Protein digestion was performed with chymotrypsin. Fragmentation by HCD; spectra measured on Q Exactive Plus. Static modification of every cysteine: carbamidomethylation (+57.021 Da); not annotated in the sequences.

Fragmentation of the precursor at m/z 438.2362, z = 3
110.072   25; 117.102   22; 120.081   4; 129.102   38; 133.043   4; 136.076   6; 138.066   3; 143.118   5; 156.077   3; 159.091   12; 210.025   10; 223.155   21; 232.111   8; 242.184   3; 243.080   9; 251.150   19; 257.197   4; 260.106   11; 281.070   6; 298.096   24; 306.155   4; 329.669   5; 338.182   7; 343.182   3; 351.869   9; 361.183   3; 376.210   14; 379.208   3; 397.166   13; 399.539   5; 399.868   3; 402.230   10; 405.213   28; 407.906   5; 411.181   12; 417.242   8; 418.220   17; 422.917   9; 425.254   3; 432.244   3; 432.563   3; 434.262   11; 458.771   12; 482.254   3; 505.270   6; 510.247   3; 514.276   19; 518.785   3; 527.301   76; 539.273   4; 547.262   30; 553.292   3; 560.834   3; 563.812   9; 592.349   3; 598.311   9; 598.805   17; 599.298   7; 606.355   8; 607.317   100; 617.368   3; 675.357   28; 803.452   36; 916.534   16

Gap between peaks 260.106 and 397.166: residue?
Difference 137.060, in line with histidine (H) (residue mass 137.059).

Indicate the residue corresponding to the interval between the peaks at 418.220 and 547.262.
The step is 129.042; glutamate (E) has residue mass 129.043 and matches it.

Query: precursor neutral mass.
Using (m/z − 1.00728) × 3, the mass is 1311.687 Da.

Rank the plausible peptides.
#1 VCHIKKEGRW - 99%

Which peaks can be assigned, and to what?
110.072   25 [imm H]; 117.102   22 [unassigned]; 120.081   4 [unassigned]; 129.102   38 [unassigned]; 133.043   4 [imm C(cam)]; 136.076   6 [unassigned]; 138.066   3 [unassigned]; 143.118   5 [unassigned]; 156.077   3 [unassigned]; 159.091   12 [imm W]; 210.025   10 [unassigned]; 223.155   21 [HI-28 internal]; 232.111   8 [a2]; 242.184   3 [IK internal]; 243.080   9 [unassigned]; 251.150   19 [HI internal]; 257.197   4 [KK internal]; 260.106   11 [b2]; 281.070   6 [unassigned]; 298.096   24 [CH internal]; 306.155   4 [unassigned]; 329.669   5 [y5-17^2]; 338.182   7 [y5^2]; 343.182   3 [unassigned]; 351.869   9 [y8^3]; 361.183   3 [unassigned]; 376.210   14 [unassigned]; 379.208   3 [unassigned]; 397.166   13 [b3]; 399.539   5 [unassigned]; 399.868   3 [unassigned]; 402.230   10 [y6^2]; 405.213   28 [y9^3]; 407.906   5 [unassigned]; 411.181   12 [CHI internal]; 417.242   8 [unassigned]; 418.220   17 [y3]; 422.917   9 [unassigned]; 425.254   3 [unassigned]; 432.244   3 [unassigned]; 432.563   3 [prec-17^3]; 434.262   11 [unassigned]; 458.771   12 [y7^2]; 482.254   3 [a4]; 505.270   6 [unassigned]; 510.247   3 [b4]; 514.276   19 [unassigned]; 518.785   3 [y8-17^2]; 527.301   76 [y8^2]; 539.273   4 [CHIK internal]; 547.262   30 [y4]; 553.292   3 [unassigned]; 560.834   3 [unassigned]; 563.812   9 [unassigned]; 592.349   3 [unassigned]; 598.311   9 [y9-18^2]; 598.805   17 [y9-17^2]; 599.298   7 [unassigned]; 606.355   8 [unassigned]; 607.317   100 [y9^2]; 617.368   3 [unassigned]; 675.357   28 [y5]; 803.452   36 [y6]; 916.534   16 [y7]